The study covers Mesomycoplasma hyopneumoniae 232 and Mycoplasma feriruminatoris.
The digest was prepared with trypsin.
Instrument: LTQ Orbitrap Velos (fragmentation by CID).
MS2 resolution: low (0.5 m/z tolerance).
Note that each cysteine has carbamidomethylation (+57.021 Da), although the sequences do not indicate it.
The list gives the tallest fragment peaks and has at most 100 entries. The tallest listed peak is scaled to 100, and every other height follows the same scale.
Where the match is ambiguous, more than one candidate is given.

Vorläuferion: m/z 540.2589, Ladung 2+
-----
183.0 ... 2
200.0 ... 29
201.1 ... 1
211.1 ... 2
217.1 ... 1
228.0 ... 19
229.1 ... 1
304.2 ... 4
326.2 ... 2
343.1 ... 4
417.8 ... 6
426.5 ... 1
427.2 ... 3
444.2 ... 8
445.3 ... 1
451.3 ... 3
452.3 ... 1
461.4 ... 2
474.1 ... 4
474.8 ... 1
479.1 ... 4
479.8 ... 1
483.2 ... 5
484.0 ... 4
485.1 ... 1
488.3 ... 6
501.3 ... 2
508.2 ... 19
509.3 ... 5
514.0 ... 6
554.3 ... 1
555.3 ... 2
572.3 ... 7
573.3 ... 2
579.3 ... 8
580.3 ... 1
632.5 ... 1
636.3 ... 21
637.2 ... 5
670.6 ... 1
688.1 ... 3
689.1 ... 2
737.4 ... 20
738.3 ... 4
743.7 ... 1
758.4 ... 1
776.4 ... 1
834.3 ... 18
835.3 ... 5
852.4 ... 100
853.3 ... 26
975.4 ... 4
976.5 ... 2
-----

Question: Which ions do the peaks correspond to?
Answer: {"200.0": "a2", "228.0": "b2", "304.2": "y2", "343.1": "b3", "427.2": "b4-NH3", "444.2": "b4", "445.3": "b4 13C", "451.3": "y3", "483.2": "b5-H2O", "501.3": "b5", "508.2": "y4", "509.3": "y4 13C", "555.3": "b6-NH3", "572.3": "b6", "573.3": "b6 13C", "579.3": "y5", "580.3": "y5 13C", "636.3": "y6", "637.2": "y6 13C", "737.4": "y7", "738.3": "y7 13C", "776.4": "b8", "834.3": "y8-H2O", "852.4": "y8", "853.3": "y8 13C"}

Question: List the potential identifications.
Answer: NIDTGAGFER
Reliability: confident, 99%
Close rivals: none in contention

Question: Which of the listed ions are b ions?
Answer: b2, b3, b4, b5, b6 and b8.

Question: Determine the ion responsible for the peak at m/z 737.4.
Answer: Identity of m/z 737.4: y7 - the last 7 residues (TGAGFER), charge 1+.